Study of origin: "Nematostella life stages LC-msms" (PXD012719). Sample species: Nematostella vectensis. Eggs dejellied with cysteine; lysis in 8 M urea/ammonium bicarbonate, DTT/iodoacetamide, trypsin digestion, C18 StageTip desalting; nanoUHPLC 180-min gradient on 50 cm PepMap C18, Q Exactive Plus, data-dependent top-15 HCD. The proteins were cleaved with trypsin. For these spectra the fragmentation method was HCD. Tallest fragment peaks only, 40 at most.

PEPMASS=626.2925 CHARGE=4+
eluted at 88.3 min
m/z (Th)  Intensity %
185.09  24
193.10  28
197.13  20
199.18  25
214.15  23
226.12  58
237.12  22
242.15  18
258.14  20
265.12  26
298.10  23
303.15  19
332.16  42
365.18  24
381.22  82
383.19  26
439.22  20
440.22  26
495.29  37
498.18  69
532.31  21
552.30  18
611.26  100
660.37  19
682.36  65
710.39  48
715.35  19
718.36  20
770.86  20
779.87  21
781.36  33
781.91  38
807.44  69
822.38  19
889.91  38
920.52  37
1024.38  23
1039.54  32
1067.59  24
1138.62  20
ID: HC[+57.0215]AEILGYETDKQFEELYEK 90%
Elemental formula: C111H164N26O38S
Monoisotopic mass: 2501.1421 Da
Backbone bonds with an ion: 9 of 19
Labelled peaks:
- 258.14: y2-H2O
- 298.10: b2
- 439.22: y3
- 498.18: b4
- 552.30: y4
- 611.26: b5
- 715.35: y11(2+)
- 770.86: y12-H2O(2+)
- 779.87: y12(2+)
- 781.36: b7
- 889.91: y14(2+)